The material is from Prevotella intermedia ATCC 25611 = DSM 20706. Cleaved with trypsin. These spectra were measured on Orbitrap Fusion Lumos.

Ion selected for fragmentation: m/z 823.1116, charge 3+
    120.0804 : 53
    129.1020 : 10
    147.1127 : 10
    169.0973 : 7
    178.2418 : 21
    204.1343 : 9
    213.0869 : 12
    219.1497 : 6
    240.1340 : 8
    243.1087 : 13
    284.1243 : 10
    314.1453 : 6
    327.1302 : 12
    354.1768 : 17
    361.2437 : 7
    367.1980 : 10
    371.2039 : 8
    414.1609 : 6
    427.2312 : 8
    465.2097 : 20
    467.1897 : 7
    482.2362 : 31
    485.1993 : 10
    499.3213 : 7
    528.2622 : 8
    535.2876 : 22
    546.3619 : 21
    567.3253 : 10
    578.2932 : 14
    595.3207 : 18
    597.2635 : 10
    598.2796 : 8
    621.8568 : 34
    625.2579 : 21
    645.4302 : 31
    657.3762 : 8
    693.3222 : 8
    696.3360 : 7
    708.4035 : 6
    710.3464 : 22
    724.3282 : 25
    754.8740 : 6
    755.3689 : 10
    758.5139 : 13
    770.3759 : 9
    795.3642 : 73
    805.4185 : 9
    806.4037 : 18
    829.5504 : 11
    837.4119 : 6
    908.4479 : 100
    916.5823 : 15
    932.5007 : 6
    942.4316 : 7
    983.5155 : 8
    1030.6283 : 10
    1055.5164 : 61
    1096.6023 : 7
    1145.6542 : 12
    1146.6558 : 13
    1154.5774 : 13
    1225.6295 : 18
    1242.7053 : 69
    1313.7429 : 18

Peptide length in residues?
24 amino acid residues.

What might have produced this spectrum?
* AAETHDVAIFVAPDNSAIVGKTIK: confident, 99%

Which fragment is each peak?
immonium F = 120.0804, y1-H2O = 129.1020, y1 = 147.1127, AP internal = 169.0973, PD internal = 213.0869, APD internal = 284.1243, PDN internal = 327.1302, y3 = 361.2437, PDNS internal = 414.1609, PDNSA internal = 485.1993, b10^2 = 528.2622, y5 = 546.3619, a6 = 597.2635, PDNSAI internal = 598.2796, y12^2 = 621.8568, b6 = 625.2579, y6 = 645.4302, y13^2 = 657.3762, a7 = 696.3360, b14-H2O^2 = 710.3464, b7 = 724.3282, y7 = 758.5139, b8 = 795.3642, y8 = 829.5504, b9 = 908.4479, y9 = 916.5823, y10 = 1030.6283, b10 = 1055.5164, y11 = 1145.6542, y11 iso1 = 1146.6558, b11 = 1154.5774, b12 = 1225.6295, y12 = 1242.7053, y13 = 1313.7429

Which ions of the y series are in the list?
y1, y3, y5, y6, y7, y8, y9, y10, y11, y12 and y13.